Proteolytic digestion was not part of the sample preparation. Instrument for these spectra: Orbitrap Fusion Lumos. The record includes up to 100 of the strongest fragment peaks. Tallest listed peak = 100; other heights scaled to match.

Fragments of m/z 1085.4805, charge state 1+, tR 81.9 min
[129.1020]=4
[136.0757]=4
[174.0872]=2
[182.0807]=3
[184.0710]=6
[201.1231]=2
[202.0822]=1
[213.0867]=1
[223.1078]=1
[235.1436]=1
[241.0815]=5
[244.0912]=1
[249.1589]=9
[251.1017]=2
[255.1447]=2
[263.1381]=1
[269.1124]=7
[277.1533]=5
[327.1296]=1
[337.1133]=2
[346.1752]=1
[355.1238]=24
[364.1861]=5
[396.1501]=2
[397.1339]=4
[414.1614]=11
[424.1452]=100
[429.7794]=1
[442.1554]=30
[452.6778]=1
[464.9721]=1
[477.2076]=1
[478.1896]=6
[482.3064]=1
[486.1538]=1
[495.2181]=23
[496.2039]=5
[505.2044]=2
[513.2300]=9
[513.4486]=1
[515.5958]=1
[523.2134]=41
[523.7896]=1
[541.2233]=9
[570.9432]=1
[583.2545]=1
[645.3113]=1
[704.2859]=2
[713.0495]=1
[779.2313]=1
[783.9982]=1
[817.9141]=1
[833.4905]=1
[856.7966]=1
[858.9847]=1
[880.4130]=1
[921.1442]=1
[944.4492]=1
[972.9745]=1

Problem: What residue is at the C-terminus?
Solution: It is tyrosine (Y).

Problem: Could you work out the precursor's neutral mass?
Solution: Computed: 1084.473 Da. Method: (m/z − 1.00728) × 1.

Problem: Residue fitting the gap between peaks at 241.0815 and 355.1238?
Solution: The step is 114.0423; asparagine (N) has residue mass 114.0429 and matches it.

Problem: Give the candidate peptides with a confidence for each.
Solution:
- (-17.03)-QENSVYLSY: 0.99

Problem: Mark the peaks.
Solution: 136.0757 is Imm-Y | 174.0872 is internal NS-CO | 182.0807 is y1 | 184.0710 is internal NS-H2O | 201.1231 is internal LS | 202.0822 is internal NS | 213.0867 is a2 | 235.1436 is internal VY-CO | 241.0815 is b2 | 244.0912 is internal EN | 249.1589 is internal YL-CO | 251.1017 is y2-H2O | 263.1381 is internal VY | 269.1124 is y2 | 277.1533 is internal YL | 327.1296 is a3 | 355.1238 is b3 | 364.1861 is y3-H2O | 414.1614 is a4 | 424.1452 is b4-H2O | 442.1554 is b4 | 513.2300 is a5 | 523.2134 is b5-H2O | 541.2233 is b5 | 704.2859 is b6

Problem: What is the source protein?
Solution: Intraflagellar transport protein 74 homolog (IFT74, Q96LB3), residues 124 to 132.

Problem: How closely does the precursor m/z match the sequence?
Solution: Computed m/z 1085.4786, giving +1.8 ppm error.

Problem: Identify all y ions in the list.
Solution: y1 and y2.

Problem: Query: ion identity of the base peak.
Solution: m/z 424.1452 corresponds to b4-H2O, i.e. the first 4 residues (QENS), charge 1+ after loss of water.